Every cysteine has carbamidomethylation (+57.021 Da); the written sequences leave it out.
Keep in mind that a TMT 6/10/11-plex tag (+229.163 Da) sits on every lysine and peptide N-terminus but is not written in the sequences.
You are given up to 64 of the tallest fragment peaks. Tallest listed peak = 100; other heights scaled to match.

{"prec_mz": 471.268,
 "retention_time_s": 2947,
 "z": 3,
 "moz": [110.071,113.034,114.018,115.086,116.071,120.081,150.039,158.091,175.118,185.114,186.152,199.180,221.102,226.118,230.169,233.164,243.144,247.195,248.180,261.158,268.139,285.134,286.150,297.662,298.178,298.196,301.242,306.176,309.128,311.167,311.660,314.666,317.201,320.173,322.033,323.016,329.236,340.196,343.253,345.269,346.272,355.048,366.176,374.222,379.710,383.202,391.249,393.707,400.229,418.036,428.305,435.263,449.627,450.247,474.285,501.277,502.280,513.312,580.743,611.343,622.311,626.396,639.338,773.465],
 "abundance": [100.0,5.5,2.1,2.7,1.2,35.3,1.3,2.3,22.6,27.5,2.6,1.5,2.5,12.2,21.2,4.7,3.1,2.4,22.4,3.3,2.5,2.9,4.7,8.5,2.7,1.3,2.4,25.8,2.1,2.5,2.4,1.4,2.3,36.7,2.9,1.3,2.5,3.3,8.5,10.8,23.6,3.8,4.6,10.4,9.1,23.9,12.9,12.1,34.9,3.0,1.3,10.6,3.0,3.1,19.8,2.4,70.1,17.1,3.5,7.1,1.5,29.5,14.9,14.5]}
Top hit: SGQHFLIPQR, probability 0.99
Elemental formula: C61[13C]4H103N18[15N]O16
Bond coverage: 8 of 9
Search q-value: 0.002
Protein: ARF GTPase-activating protein GIT2 (Git2, Q9JLQ2)
Species: Mus musculus
Neutral mass: 1410.782 Da
Peaks accounted for: 110.07 imm. H; 120.08 imm. F; 158.09 y1-NH3; 175.12 y1; 226.12 int(PQ); 230.17 whole tag; 233.16 int(FL-CO); 261.16 int(FL); 285.13 int(HF); 286.15 y2-NH3; 311.17 b4-H2O++; 311.66 b4-NH3++; 317.20 b1; 320.17 b4++; 374.22 b2; 383.20 y3-NH3; 393.71 b5++; 400.23 y3; 450.25 b6++; 474.29 a3; 502.28 b3; 513.31 y4; 611.34 a4; 622.31 b4-NH3; 626.40 y5; 639.34 b4; 773.47 y6

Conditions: Derived from Mus musculus. Experimental condition: material: CD4+ T cell blasts; extract: streptavidin affinity purification; mixed: p110δ-AviTag vs control pull-down, unstimulated vs TCR-stimulated. Protease used: trypsin. The measurements used Q Exactive Plus as the mass spectrometer and HCD for fragmentation.